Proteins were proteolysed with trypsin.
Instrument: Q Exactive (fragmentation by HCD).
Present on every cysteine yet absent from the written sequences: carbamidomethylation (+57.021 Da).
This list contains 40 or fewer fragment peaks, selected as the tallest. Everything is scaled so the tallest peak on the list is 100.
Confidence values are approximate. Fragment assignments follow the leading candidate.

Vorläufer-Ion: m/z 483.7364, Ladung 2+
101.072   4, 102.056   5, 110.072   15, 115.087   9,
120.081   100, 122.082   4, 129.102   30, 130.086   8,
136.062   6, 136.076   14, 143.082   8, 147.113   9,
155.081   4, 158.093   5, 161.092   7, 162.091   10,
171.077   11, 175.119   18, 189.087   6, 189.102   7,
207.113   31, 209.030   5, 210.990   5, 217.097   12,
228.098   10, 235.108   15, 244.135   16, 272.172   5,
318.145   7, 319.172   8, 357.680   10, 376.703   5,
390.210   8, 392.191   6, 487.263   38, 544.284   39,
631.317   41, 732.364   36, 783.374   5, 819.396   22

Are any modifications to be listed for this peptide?
Modifications to report: none.

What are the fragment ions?
175.119 y1 | 319.172 y3 | 390.210 y4 | 487.263 y5 | 244.135 y5^2 | 544.284 y6 | 631.317 y7 | 732.364 y8 | 819.396 y9 | 235.108 b2 | 158.093 y1-17 | 357.680 y8-18^2 | 217.097 b2-18 | 318.145 b3-18 | 207.113 a2 | 155.081 int. GP | 161.092 int. ST-28 | 171.077 int. ST-18 | 189.087 int. ST | 120.081 F immonium

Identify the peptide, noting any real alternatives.
#1 FSTSGPASGR, very high, 99%

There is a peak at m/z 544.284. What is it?
The ion observed at m/z 544.284 is y6. It represents the last 6 residues (GPASGR), charge 1+.

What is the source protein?
Usp domain-containing protein (A0A1I8IC91), residues 163 to 172; the same sequence is also encoded elsewhere (other genes: 1).

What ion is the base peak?
Ion F immonium is the peak at m/z 120.081: the immonium ion of phenylalanine.